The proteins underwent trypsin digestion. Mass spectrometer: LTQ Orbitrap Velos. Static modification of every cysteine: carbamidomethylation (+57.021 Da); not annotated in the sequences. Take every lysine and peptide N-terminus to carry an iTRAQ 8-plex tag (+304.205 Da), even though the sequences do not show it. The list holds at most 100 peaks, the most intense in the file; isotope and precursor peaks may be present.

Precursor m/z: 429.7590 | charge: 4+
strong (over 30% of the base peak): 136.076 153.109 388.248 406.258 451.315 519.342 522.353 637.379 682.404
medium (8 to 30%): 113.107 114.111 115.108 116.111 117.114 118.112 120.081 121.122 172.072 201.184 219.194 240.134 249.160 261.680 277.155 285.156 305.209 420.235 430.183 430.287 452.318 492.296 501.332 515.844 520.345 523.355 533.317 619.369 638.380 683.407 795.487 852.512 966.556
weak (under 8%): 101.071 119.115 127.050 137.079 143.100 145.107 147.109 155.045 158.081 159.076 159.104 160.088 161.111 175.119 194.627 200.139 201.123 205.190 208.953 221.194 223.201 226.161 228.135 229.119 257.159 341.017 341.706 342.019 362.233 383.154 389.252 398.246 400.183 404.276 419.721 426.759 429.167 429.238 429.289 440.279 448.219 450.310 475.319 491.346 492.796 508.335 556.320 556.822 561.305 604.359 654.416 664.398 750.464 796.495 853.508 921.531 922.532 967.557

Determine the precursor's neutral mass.
A neutral mass of 1715.007 Da follows from (m/z − 1.00728) × 4.

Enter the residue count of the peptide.
10 residues.

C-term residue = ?
Lysine, K.

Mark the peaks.
y1 +K 451.32; y1^2 226.16; y2 +A 522.35; y2^2 261.68; y3 +D 637.38; y4 +L 750.46; y6 +GN 921.53; b1 +T 406.26; b2 +L 519.34; b3 +Y 682.40; b4 +L 795.49; b5 +G 852.51; b6 +N 966.56; y3-H2O 619.37; b2-H2O 501.33; b3-H2O 664.40; a2 491.35; a3 654.42; int. GN 172.07; int. NL-CO 200.14; int. LD-CO 201.12; int. NL 228.14; int. LD 229.12; int. LY-CO 249.16; int. LY 277.16; int. LGN 285.16; int. GNLD 400.18; int. YLGN 448.22; imm Y 136.08; cleaved tag 305.21; tag reporter 113.11; tag reporter 114.11; tag reporter 115.11; tag reporter 116.11; tag reporter 117.11; tag reporter 118.11; tag reporter 119.12; tag reporter 121.12; imm Y M+1 137.08; y1 M+1 452.32; b2 M+1 520.35; y2 M+1 523.36; y3 M+1 638.38; b3 M+1 683.41; b4 M+1 796.50; b5 M+1 853.51; y6 M+1 922.53; b6 M+1 967.56

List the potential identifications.
TLYLGNLDAK
Confidence: firm

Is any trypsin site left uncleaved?
It has none.

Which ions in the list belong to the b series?
b1, b2, b3, b4, b5 and b6.